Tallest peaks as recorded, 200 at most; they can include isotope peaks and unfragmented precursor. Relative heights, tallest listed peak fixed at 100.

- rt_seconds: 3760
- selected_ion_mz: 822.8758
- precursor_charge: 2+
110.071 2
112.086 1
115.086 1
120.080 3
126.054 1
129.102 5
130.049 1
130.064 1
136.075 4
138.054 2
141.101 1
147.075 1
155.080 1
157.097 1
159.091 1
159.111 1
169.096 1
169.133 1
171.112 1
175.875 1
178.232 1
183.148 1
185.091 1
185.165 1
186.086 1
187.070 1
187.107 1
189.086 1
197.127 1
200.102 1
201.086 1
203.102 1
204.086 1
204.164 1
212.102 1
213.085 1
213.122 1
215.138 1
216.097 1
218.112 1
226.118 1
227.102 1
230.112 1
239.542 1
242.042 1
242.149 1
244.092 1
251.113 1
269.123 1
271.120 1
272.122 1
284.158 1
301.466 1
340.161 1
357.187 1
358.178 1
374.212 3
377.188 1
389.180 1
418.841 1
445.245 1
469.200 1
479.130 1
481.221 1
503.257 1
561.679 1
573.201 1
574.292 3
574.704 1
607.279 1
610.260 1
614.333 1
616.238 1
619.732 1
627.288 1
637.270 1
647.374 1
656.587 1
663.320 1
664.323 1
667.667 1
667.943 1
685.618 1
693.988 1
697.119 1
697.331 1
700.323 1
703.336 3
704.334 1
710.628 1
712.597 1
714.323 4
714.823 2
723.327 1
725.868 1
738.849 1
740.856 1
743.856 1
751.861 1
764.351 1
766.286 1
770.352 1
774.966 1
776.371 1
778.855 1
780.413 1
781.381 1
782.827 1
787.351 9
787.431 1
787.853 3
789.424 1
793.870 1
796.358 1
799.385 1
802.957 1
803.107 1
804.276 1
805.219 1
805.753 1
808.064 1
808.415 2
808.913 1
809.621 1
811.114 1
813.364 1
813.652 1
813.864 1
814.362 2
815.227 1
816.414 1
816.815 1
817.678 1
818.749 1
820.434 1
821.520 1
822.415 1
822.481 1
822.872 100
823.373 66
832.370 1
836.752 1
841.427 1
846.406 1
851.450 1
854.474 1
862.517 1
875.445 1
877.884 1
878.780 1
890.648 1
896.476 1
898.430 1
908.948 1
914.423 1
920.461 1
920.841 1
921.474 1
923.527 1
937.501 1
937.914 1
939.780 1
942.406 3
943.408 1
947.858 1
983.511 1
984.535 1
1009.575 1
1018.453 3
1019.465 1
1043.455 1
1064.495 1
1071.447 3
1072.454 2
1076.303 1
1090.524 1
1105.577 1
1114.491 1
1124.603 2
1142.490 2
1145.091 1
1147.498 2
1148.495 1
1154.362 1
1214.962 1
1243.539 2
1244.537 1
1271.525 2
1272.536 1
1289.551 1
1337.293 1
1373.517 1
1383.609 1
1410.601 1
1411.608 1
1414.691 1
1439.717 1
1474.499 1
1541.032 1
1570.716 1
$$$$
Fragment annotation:
| m/z | ion |
|---|---|
| 218.112 | y2 |
| 374.212 | y3 |
| 503.257 | y4 |
| 574.292 | y5 |
| 703.336 | y6 |
| 832.370 | y7 |
| 1018.453 | y8 |
| 1147.498 | y9 |
| 627.288 | b5 |
| 813.364 | b6 |
| 942.406 | b7 |
| 1071.447 | b8 |
| 1142.490 | b9 |
| 1271.525 | b10 |
| 714.323 | b11++ |
| 200.102 | y2-H2O |
| 201.086 | y2-NH3 |
| 357.187 | y3-NH3 |
| 481.221 | b4-NH3 |
| 610.260 | b5-NH3 |
| 1410.601 | b11-NH3 |
| 1043.455 | a8 |
| 1114.491 | a9 |
| 1243.539 | a10 |
| 814.362 | p-NH3++ |
| 822.872 | p++ |
| 112.086 | immonium R-NH3 |
| 159.091 | immonium W |
| 704.334 | y6 isotope |
| 714.823 | b11++ isotope |
| 823.373 | p++ isotope |
| 943.408 | b7 isotope |
| 1019.465 | y8 isotope |
| 1072.454 | b8 isotope |
| 1148.495 | y9 isotope |
| 1244.537 | a10 isotope |
| 1272.536 | b10 isotope |
| 1411.608 | b11-NH3 isotope |
Shortlist:
  [-17.0265]-QVMREWEEAERQA [99%]
Modified residues: cyclisation to pyroglutamate on the N-terminus; Molecular formula: C69H105N21O24S; Calculated monoisotopic mass: 1643.7362 Da; Bond coverage: 8 of 12; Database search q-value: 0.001; Protein: Amyloid-beta precursor protein (APP, P05067); Location: 408-420; Order not shown by the fragments: Q1-R4, Q12-A13

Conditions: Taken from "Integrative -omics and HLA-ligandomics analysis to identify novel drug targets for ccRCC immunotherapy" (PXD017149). Species: Homo sapiens. Recorded for this sample: material: tumor tissue; clinical group: clear cell renal cell carcinoma; extract: HLA class II peptides (Tü39 and L243 immunoprecipitation). Protease digestion: not performed. Acquisition: HCD on LTQ Orbitrap.